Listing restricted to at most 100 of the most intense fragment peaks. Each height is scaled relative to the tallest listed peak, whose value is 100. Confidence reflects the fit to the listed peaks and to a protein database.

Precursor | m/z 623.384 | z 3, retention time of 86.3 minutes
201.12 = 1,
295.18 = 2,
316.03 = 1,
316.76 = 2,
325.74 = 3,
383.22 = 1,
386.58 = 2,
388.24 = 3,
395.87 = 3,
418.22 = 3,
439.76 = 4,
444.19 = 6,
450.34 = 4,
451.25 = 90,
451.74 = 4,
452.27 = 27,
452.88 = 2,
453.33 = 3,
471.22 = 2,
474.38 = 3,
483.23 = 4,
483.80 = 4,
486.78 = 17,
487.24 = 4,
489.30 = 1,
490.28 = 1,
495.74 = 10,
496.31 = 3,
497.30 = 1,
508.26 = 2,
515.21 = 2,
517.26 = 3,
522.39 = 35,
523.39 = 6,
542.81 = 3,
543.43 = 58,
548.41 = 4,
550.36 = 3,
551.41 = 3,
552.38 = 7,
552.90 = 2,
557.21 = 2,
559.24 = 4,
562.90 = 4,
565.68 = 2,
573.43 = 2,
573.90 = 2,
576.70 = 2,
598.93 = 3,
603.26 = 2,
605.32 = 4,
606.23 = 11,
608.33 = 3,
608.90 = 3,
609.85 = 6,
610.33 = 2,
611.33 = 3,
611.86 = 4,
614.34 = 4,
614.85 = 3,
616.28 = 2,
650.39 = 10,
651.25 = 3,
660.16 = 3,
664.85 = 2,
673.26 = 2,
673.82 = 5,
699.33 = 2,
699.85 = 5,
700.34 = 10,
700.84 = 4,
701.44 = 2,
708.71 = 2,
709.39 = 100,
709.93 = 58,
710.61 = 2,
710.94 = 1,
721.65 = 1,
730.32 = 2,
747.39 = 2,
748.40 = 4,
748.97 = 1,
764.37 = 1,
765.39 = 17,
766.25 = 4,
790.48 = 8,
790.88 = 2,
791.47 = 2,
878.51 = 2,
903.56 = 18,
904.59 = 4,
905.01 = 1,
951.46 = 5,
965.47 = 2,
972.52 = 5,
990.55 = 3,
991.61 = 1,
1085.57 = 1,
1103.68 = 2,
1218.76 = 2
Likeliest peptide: (tmtpro)-IATSLISLDQAK(tmtpro)
Conf.: 0.99
Runners-up: none
Matched intensity: 59%; Cleavages seen: 9 of 11; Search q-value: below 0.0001; Protein match: Alpha-1,2-mannosidase (KY5_6162c, A0A291QH95); Protein positions: 614-625; Species: Streptomyces formicae; Observed mass: 1867.130 Da; Residues whose order the peaks leave open: T3-L5
Peaks accounted for: {"b1": 418.22, "y1": 451.25, "y6^2": 483.23, "b7-18^2": 486.78, "b2": 489.30, "b7^2": 495.74, "y2": 522.39, "y2 iso1": 523.39, "b8-18^2": 543.43, "b9^2": 609.85, "y3": 650.39, "y3 iso1": 651.25, "b11-18^2": 700.34, "b11^2": 709.39, "y4-17": 748.40, "y4": 765.39, "y4 iso1": 766.25, "b5": 790.48, "y5": 878.51, "b6": 903.56, "b6 iso1": 904.59, "y6": 965.47, "b7": 990.55, "b7 iso1": 991.61, "b8": 1103.68}

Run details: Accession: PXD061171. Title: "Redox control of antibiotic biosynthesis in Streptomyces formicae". The sample was taken from Streptomyces formicae. Sample conditions: material: whole-cell biomass; medium: SFM agar; time: 5 days growth. The protease used was trypsin. Fragmentation was carried out by CID, with Orbitrap Eclipse as the instrument. MS2 resolution: low (0.5 m/z tolerance).